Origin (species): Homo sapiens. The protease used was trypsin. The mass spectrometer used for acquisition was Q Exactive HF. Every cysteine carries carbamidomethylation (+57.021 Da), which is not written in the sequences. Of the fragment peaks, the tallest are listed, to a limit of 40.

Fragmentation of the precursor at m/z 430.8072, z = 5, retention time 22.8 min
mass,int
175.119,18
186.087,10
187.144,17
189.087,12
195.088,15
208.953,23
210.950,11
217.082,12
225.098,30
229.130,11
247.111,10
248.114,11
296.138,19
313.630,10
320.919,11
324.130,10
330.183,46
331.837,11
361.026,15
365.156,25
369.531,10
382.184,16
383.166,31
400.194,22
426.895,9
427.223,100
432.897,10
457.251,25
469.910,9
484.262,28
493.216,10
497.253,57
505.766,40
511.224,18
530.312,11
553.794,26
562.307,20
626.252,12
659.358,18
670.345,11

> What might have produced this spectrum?
  HSASQDGQDTIR(cit)GHPGSSRR: 90%

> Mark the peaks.
175.12 y1 | 186.09 internal GQ | 189.09 internal DT-CO | 195.09 internal GH | 217.08 internal DT | 225.10 b2 | 247.11 b5-H2O²⁺ | 296.14 b3 | 313.63 b6²⁺ | 330.18 y6²⁺ | 365.16 b4-H2O | 383.17 b4 | 427.22 y8²⁺ | 493.22 b5-H2O | 497.25 y9-NH3²⁺ | 505.77 y9²⁺ | 511.22 b5 | 553.79 y10-NH3²⁺ | 562.31 y5 | 626.25 b6 | 659.36 y6 | 670.35 y12²⁺

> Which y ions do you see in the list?
y1, y5, y6, y8, y9 and y12.